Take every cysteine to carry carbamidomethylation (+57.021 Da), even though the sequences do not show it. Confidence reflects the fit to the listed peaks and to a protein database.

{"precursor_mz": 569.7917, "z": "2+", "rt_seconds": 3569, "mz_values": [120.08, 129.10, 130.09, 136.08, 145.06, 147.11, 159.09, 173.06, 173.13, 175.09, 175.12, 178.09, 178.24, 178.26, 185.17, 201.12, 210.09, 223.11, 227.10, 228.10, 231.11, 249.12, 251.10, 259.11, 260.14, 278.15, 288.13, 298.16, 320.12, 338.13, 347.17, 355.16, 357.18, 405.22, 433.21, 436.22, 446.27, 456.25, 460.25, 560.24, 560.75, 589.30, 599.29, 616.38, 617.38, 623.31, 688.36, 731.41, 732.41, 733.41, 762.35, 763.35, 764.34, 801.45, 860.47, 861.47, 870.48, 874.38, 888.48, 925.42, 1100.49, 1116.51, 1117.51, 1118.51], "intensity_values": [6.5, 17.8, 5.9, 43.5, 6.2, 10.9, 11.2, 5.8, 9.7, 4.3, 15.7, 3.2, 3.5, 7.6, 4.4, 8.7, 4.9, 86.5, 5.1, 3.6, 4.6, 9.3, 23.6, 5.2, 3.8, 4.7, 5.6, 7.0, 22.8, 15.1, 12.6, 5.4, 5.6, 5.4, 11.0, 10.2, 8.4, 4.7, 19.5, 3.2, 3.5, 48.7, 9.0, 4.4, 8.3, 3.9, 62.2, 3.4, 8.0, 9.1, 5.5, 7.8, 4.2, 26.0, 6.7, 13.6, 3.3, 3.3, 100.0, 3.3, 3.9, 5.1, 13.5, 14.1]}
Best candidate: SYSLVELGDR
Estimated confidence: near certain
Mods: none
Chemical formula: C49H79N13O18
Error: +2.0 ppm
Bonds covered: 7 of 9
Observed mass: 1137.569 Da
Cleavage: one end was not made by the enzyme
Identified fragments: y8 = 888.48 | a2 = 223.11 | y6 = 688.36 | y5 = 589.30 | imm Y = 136.08 | y7 = 801.45 | b2 = 251.10 | b3-H2O = 320.12 | y4 = 460.25 | y1 = 175.12 | b3 = 338.13 | y3 = 347.17 | b4-H2O = 433.21 | internal SL-CO = 173.13 | internal SL = 201.12 | internal GD-CO = 145.06 | internal GD = 173.06

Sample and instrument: Material from Moorella thermoacetica ATCC 39073 was analysed. Recorded for this sample: strain: ATCC 39073. Cleavage enzyme: trypsin. Fragment spectra were generated by HCD and measured on Orbitrap Fusion Lumos.